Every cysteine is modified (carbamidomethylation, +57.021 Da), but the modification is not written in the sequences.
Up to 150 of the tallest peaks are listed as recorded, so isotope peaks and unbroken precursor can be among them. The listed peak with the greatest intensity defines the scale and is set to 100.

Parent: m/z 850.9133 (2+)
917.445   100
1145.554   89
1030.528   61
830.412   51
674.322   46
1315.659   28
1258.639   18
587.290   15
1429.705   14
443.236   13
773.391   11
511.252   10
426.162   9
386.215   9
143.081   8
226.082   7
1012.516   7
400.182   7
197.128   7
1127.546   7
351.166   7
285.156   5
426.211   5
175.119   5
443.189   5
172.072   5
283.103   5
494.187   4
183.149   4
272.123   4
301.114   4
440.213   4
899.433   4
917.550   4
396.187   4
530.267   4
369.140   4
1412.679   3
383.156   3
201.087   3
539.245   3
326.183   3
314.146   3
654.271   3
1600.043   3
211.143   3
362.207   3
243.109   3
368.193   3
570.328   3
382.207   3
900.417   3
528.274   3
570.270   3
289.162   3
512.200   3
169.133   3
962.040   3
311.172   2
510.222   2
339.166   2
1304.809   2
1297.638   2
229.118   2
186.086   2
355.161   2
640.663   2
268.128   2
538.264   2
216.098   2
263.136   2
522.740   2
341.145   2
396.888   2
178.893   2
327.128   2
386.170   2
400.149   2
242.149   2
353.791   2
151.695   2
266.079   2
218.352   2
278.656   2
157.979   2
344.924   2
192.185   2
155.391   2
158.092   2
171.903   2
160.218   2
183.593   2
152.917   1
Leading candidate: AAENGLDLSGVSGSGPGGR, probability 0.99
Calculated monoisotopic mass: 1699.8125 Da
Precursor mass error: -0.3 ppm
Explained intensity: 78%
Bond coverage: 16 of 18
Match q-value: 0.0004
Cleavage: one end was not made by the enzyme
Residues whose order the peaks leave open: none
Interpreted peaks:
143.081: b2
158.092: y1-NH3
172.072: NG internal
175.119: y1
201.087: AE internal
229.118: LD internal
272.123: b3
283.103: ENG-H2O internal
285.156: NGL internal
289.162: y3
301.114: ENG internal
369.140: b4-NH3
386.170: b4
386.215: y4
400.182: NGLD internal
426.162: b5-NH3
426.211: y5-NH3
443.189: b5
443.236: y5
530.267: y6
538.264: b6-H2O
539.245: b6-NH3
587.290: y7
654.271: b7-NH3
674.322: y8
773.391: y9
830.412: y10
899.433: y11-H2O
900.417: y11-NH3
917.445: y11
1012.516: y12-H2O
1030.528: y12
1127.546: y13-H2O
1145.554: y13
1258.639: y14
1297.638: y15-H2O
1315.659: y15
1429.705: y16

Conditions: The biological material was derived from Caenorhabditis elegans. Sample conditions: strain: syp-4::ha(ie29); gfp::cosa-1(meIs8); genotype: HA-tagged SYP-4, GFP-tagged COSA-1; material: meiotic nuclei from germline; time: young adult (48 hours after L1); medium: peptone-enriched nematode growth medium with E. coli OP50; treatment: bait: anti-HA antibody (SYP-4::HA); extract: anti-HA immunoprecipitation, in-gel digestion. Enzymatic digestion was performed using chymotrypsin.